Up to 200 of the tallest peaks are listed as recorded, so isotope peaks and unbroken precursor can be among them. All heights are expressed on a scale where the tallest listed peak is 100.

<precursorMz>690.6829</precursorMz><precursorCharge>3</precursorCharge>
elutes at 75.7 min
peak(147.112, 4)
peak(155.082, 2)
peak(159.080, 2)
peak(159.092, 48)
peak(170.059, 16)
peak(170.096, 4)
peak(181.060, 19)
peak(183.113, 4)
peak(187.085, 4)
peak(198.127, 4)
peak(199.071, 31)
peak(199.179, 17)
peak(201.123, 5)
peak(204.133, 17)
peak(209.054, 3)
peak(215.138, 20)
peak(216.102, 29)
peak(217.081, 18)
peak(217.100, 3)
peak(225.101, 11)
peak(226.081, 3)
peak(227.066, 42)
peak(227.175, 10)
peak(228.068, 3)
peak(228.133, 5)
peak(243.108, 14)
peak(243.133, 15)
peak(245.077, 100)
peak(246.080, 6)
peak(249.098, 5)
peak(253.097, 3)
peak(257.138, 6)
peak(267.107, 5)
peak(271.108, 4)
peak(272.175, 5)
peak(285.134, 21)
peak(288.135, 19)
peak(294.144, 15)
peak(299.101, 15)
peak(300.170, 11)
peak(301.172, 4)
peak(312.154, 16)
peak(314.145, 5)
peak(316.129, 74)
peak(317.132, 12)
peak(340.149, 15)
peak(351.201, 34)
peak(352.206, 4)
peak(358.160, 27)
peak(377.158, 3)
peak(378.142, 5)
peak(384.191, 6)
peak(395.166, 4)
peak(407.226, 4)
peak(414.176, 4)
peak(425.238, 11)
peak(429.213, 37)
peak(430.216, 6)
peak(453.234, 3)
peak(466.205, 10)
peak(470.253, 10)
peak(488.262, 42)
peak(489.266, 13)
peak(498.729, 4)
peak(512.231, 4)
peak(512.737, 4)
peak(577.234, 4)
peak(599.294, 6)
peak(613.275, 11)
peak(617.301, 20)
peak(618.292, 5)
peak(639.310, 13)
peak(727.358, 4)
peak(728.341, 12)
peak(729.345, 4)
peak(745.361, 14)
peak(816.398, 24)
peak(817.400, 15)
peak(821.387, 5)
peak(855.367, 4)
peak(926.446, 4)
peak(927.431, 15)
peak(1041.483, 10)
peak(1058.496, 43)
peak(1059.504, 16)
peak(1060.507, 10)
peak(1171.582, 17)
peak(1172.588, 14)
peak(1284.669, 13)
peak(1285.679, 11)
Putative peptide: EDLIWELLNQAQEHFGK, very high, 99%
Modifications: none | Molecular formula: C94H140N24O29 | Calculated monoisotopic mass: 2069.0218 Da | Intensity explained: 79% | Precursor neutral mass: 2069.027 Da | Order not fixed by the main ion series: E1-D2, I4-E6, N9-Q10
Ion assignments:
147.11 → y1
204.13 → y2
351.20 → y3
488.26 → y4
617.30 → y5
745.36 → y6
816.40 → y7
1058.50 → y9
1171.58 → y10
1284.67 → y11
245.08 → b2
358.16 → b3
470.25 → y4-H2O
599.29 → y5-H2O
727.36 → y6-H2O
728.34 → y6-NH3
926.45 → y8-H2O
927.43 → y8-NH3
1041.48 → y9-NH3
227.07 → b2-H2O
340.15 → b3-H2O
453.23 → b4-H2O
639.31 → b5-H2O
217.08 → a2
199.18 → int(LI-CO)
215.14 → int(EL-CO)
227.18 → int(LI)
228.13 → int(LN)
243.11 → int(NQ)
243.13 → int(EL)
249.10 → int(EH-H2O)
257.14 → int(HF-CO)
267.11 → int(EH)
272.18 → int(IW-CO)
285.13 → int(HF)
288.14 → int(WE-CO)
300.17 → int(IW)
314.15 → int(NQA)
316.13 → int(WE)
377.16 → int(QEH-H2O)
395.17 → int(QEH)
414.18 → int(EHF)
429.21 → int(IWE)
466.21 → int(AQEH)
159.09 → W immonium
228.07 → b2-H2O isotope
246.08 → b2 isotope
301.17 → int(IW) isotope
317.13 → int(WE) isotope
352.21 → y3 isotope
430.22 → int(IWE) isotope
489.27 → y4 isotope
729.35 → y6-NH3 isotope
817.40 → y7 isotope
1059.50 → y9 isotope
1060.51 → y9 2nd isotope
1172.59 → y10 isotope
1285.68 → y11 isotope

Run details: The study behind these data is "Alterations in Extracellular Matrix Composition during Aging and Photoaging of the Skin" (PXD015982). Source organism: Homo sapiens. The sample: material: skin, inner arm (sun-protected). The digestion used trypsin. The measurements were made on LTQ Orbitrap Velos.